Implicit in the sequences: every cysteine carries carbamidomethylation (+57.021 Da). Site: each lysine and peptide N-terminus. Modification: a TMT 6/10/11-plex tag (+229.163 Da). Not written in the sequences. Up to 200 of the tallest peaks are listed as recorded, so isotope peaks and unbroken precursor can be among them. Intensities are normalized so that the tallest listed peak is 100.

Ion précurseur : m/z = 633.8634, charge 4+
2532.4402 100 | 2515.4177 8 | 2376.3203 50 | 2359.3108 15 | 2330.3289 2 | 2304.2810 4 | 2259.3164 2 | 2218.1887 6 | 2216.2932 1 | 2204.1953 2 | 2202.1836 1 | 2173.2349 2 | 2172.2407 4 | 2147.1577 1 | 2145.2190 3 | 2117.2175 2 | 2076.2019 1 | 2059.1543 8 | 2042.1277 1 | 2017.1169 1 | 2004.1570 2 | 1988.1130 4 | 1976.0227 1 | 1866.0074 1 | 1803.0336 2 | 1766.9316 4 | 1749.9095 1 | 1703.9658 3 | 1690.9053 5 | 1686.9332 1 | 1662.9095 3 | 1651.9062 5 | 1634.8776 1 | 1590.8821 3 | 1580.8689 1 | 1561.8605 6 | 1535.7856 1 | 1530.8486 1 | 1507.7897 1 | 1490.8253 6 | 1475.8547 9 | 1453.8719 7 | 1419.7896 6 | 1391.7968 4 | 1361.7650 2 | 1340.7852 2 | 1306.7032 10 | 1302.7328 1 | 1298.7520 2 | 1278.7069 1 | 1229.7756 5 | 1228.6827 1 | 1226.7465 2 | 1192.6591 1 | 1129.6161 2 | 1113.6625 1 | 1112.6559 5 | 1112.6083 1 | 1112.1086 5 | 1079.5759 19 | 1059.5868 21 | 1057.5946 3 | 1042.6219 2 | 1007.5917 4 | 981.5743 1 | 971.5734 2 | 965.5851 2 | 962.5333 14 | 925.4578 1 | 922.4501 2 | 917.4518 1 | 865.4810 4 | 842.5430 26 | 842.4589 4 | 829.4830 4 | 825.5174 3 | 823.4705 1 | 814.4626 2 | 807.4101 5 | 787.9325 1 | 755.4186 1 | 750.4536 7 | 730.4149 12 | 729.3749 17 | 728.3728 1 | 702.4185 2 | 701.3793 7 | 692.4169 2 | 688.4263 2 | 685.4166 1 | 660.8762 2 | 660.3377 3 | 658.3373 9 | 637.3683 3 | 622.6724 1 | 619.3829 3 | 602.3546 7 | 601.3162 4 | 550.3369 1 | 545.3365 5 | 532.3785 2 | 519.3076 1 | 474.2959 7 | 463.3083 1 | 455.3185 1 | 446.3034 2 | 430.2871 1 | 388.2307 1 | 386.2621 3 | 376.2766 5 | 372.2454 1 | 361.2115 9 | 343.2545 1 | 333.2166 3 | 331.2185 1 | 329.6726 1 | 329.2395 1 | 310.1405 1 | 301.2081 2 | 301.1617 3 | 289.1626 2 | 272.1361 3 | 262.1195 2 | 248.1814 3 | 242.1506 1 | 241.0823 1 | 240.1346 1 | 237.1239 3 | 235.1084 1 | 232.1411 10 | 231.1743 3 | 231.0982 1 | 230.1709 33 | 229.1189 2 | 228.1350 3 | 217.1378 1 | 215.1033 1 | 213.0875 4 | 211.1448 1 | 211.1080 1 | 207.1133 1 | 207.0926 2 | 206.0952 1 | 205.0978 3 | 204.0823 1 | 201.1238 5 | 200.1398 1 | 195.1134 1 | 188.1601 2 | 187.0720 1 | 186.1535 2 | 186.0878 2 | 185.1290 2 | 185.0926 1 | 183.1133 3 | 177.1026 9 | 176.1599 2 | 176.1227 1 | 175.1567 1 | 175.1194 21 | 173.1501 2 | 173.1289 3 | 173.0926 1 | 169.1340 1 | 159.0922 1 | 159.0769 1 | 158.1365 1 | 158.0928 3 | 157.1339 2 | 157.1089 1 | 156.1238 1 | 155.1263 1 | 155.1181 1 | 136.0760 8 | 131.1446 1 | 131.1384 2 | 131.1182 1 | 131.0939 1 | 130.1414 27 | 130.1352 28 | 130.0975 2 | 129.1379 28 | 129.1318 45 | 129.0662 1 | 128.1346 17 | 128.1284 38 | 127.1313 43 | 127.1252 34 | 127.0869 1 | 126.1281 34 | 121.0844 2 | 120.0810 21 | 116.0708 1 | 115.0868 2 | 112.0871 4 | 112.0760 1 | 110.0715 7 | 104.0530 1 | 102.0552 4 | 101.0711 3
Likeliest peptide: MIAGQVLDINLAAEPKVNR plus a sodium ion in place of a proton (+21.982 Da), site not determined
Conf.: probable
Source protein: Heterogeneous nuclear ribonucleoproteins C1/C2 (HNRNPC, P07910)
Taxon: Homo sapiens
Peak assignments: 2532.4402 precursor | 129.1318 reporter ion | 127.1313 reporter ion | 128.1284 reporter ion | 126.1281 reporter ion | 127.1252 reporter ion | 230.1709 cleaved tag | 129.1379 reporter ion | 130.1352 reporter ion | 130.1414 reporter ion | 842.5430 y5 | 175.1194 y1 | 1079.5759 b8 | 128.1346 reporter ion | 730.4149 b5 | 1306.7032 b10 | 361.2115 b1 | 2059.1543 y17 | 474.2959 b2 | 1453.8719 y11 | 602.3546 b4 | 1561.8605 b13 | 1490.8253 b12 | 1419.7896 b11 | 545.3365 b3 | 1690.9053 b14 | 829.4830 b6 | 1391.7968 a11 | 2172.2407 y18 | 112.0871 imm R-NH3 | 1988.1130 y16 | 102.0552 imm E | 825.5174 y5-NH3 | 333.2166 a1 | 231.1743 cleaved tag+i | 1703.9658 y13 | 158.0928 y1-NH3 | 101.0711 imm Q | 1590.8821 y12 | 2145.2190 b16 | 1662.9095 a14 | 272.1361 y2-NH3 | 2173.2349 y18+i | 1340.7852 y10 | 1042.6219 y7 | 2117.2175 a16 | 702.4185 a5 | 1226.7465 y9 | 446.3034 a2 | 1803.0336 y14 | 289.1626 y2 | 131.1384 reporter ion | 1278.7069 a10 | 1686.9332 y13-NH3 | 2042.1277 y17-NH3 | 1192.6591 b9 | 104.0530 imm M | 157.1089 y1-H2O | 176.1227 y1+i | 388.2307 y3 | 242.1506 internal IAG | 131.1446 reporter ion

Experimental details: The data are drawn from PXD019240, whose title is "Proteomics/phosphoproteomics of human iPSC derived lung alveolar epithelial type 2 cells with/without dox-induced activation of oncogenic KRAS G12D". Derived from Homo sapiens. Sample conditions: strain: iPSC line with NKX2-1 GFP and SFTPC tdTomato reporters; material: iPSC-derived alveolar epithelial type 2 cells; genotype: doxycycline-inducible KRAS G12D in AAVS1; extract: whole proteome; tmt mix: doxycycline vs vehicle. The peptides come from proteins digested with trypsin. Spectrometer: Q Exactive HF-X. Fragment peaks have been charge-reduced to 1+ wherever their charge could be determined.